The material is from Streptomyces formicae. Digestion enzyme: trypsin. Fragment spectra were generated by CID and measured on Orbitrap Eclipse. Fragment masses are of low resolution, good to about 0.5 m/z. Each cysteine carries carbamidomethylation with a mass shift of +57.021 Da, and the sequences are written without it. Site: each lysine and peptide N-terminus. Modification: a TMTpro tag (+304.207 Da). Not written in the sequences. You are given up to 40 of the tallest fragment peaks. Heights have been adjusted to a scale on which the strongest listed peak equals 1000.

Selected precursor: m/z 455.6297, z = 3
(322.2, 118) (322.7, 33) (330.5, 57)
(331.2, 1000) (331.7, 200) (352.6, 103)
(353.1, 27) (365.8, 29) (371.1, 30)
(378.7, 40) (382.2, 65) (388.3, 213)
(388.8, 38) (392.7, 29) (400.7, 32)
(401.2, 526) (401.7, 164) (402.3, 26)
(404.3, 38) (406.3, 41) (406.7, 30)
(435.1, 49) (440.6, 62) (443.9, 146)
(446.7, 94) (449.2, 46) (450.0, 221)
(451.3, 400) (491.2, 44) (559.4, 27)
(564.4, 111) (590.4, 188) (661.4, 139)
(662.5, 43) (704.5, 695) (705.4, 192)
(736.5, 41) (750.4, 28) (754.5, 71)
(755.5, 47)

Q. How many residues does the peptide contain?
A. 7 residues long.

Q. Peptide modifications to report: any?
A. No, none.

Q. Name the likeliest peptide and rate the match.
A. VSVNPLK
P(correct): 0.99

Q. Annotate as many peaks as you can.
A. y3^2 331.2 | b4^2 352.6 | y4^2 388.3 | b5^2 401.2 | b1 404.3 | parent-H2O^3 450.0 | y1 451.3 | b2 491.2 | y2 564.4 | b3 590.4 | y3 661.4 | y3 M+1 662.5 | b4 704.5 | b4 M+1 705.4

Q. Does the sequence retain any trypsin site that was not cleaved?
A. Zero.

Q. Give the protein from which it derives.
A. Putative secreted protein (KY5_1774c, A0A291Q5B0), residues 212 to 218 (other genes whose proteins hold it: 1).

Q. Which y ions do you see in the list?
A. y1, y2, y3 and y4.

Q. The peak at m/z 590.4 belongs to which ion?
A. m/z 590.4 is assigned as b3, that is, the first 3 residues (VSV), charge 1+.